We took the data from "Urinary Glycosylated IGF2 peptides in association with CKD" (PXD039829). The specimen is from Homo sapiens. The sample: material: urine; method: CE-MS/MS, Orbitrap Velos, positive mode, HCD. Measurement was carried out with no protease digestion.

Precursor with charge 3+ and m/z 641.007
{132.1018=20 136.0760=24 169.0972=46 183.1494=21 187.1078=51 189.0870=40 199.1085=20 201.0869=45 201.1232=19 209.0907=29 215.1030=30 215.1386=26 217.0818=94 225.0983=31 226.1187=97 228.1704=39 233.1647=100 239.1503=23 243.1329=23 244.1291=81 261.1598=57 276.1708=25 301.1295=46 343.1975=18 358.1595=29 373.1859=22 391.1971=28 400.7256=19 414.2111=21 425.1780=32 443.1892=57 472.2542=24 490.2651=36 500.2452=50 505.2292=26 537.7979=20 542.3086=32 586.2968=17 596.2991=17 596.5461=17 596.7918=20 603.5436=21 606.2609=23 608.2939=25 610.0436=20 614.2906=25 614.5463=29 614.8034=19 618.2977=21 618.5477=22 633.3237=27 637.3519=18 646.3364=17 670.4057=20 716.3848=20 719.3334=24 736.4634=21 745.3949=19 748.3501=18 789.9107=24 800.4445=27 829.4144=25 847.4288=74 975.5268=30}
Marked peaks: 847.4288 = b7, 443.1892 = y4, 187.1078 = a2, 201.0869 = y2-H2O, 490.2651 = b4, 542.3086 = KLYH internal, 425.1780 = y4-H2O, 215.1030 = b2, 975.5268 = y8, 358.1595 = LED internal, 391.1971 = DKF internal, 505.2292 = FLED internal, 829.4144 = b7-H2O, 789.9107 = y13(2+), 472.2542 = b4-H2O, 719.3334 = y6, 136.0760 = Y immonium, 606.2609 = y5, 414.2111 = LYH internal, 537.7979 = b9(2+), 716.3848 = y12(2+), 343.1975 = b3
Peptide call: VDKFLEDVKKLYHSEA (very strong)
Modified residues: none; Molecular formula: C88H137N21O27; Calculated monoisotopic mass: 1919.9993 Da; Explained intensity: 34%; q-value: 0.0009; Source protein: Alpha-1-antitrypsin (SERPINA1, P01009); Location: 151-166; Stretches of unproven order: V1-D2, L5-D7, H13-A16